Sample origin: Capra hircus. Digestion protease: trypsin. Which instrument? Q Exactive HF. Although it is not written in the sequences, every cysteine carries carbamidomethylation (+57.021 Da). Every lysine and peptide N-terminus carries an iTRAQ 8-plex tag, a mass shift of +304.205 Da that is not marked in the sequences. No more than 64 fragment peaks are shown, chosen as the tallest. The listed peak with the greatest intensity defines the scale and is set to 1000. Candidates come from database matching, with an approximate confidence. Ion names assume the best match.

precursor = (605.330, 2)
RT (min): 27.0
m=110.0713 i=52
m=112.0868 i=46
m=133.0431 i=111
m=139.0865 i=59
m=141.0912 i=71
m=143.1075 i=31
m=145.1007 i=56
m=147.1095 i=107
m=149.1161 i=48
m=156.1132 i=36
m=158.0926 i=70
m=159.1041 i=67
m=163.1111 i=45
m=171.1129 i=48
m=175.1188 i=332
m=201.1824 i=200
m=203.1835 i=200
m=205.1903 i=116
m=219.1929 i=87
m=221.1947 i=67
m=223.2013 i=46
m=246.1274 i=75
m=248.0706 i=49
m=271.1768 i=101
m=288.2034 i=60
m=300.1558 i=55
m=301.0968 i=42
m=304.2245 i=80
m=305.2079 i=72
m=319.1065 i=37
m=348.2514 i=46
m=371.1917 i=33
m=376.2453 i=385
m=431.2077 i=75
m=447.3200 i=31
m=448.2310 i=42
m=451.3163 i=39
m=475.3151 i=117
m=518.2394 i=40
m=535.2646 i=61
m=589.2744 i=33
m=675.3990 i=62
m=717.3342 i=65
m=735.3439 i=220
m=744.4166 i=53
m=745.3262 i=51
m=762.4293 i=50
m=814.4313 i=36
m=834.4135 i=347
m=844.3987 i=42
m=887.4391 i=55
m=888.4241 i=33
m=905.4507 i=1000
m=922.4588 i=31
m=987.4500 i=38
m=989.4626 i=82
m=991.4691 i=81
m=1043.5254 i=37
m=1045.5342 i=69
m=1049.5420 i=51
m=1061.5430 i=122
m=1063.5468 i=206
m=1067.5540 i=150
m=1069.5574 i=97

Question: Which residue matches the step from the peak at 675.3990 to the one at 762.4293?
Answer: The peaks are 87.0303 apart, matching serine (S) with residue mass 87.0320.

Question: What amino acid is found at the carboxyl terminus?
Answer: The residue is arginine (R).

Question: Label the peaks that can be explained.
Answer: {"376.2453": "b1", "834.4135": "y7", "175.1188": "y1", "735.3439": "y6", "475.3151": "b2", "133.0431": "imm C(cam)", "271.1768": "y2-NH3", "431.2077": "y3-NH3", "158.0926": "y1-NH3", "717.3342": "y6-H2O", "675.3990": "b4", "535.2646": "y4", "288.2034": "y2", "300.1558": "int(VEA)", "744.4166": "b5-H2O", "762.4293": "b5", "348.2514": "a1", "112.0868": "imm R-NH3", "301.0968": "int(ASC-H2O)", "448.2310": "y3", "518.2394": "y4-NH3", "319.1065": "int(ASC)", "589.2744": "y5-NH3", "447.3200": "a2", "922.4588": "b6"}

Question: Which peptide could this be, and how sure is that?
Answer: {"AVEASCIR": "99%"}

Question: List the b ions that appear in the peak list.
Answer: b1, b2, b4, b5 and b6.

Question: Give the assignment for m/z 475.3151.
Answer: At m/z 475.3151: b2, corresponding to the first 2 residues (AV), charge 1+.